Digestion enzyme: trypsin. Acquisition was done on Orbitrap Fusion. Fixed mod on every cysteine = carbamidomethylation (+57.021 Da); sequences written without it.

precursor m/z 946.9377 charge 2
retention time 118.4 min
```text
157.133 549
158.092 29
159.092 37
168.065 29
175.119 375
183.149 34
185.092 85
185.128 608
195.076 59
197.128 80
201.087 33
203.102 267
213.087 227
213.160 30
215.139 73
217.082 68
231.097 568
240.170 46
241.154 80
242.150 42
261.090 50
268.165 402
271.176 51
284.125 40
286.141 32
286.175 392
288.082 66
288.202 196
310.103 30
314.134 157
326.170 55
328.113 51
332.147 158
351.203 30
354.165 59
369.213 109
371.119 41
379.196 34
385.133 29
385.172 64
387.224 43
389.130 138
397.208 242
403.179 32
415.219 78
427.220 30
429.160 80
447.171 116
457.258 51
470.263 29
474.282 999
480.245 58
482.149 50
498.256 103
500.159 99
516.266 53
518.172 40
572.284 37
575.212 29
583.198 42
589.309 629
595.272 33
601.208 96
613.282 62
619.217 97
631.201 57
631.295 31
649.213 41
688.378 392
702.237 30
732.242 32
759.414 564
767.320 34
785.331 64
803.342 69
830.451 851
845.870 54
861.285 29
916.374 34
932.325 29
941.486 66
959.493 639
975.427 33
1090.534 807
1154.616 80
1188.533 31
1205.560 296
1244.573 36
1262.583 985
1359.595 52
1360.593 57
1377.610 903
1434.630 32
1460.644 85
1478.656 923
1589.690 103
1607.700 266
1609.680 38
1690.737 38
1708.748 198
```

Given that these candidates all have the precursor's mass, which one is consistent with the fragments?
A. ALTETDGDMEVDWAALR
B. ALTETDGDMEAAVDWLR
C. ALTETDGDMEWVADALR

Option: B; peptide: ALTETDGDMEAAVDWLR. Matches (b and y ions) = 18 for A, 22 for B and 18 for C.

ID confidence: firm
Peak labels: 157.133: a(2), 158.092: y(1)-NH3, 159.092: immonium W, 175.119: y(1), 185.128: b(2), 197.128: internal-LT-H2O, 201.087: internal-EA, 203.102: internal-TE-CO, 213.087: internal-TE-H2O, 215.139: internal-LT, 217.082: internal-TD, 231.097: internal-TE, 242.150: internal-AAV, 261.090: internal-ME, 268.165: b(3)-H2O, 271.176: y(2)-NH3, 286.141: internal-AVD, 286.175: b(3), 288.082: internal-DGD, 288.202: y(2), 314.134: internal-TET-H2O, 332.147: internal-TET, 387.224: a(4), 389.130: internal-TDGD, 397.208: b(4)-H2O, 415.219: b(4), 447.171: internal-TETD, 457.258: y(3)-NH3, 474.282: y(3), 480.245: y(8)^2+, 498.256: b(5)-H2O, 516.266: b(5), 572.284: y(4)-NH3, 589.309: y(4), 613.282: b(6)-H2O, 631.295: b(6), 688.378: y(5), 759.414: y(6), 785.331: b(8)-H2O, 803.342: b(8), 830.451: y(7), 845.870: y(15)-H2O^2+, 916.374: b(9)-H2O, 941.486: y(8)-H2O, 959.493: y(8), 1090.534: y(9), 1188.533: y(10)-NH3, 1205.560: y(10), 1244.573: y(11)-H2O, 1262.583: y(11), 1359.595: y(12)-H2O, 1360.593: y(12)-NH3, 1377.610: y(12), 1460.644: y(13)-H2O, 1478.656: y(13), 1589.690: y(14)-H2O, 1607.700: y(14), 1690.737: y(15)-H2O, 1708.748: y(15)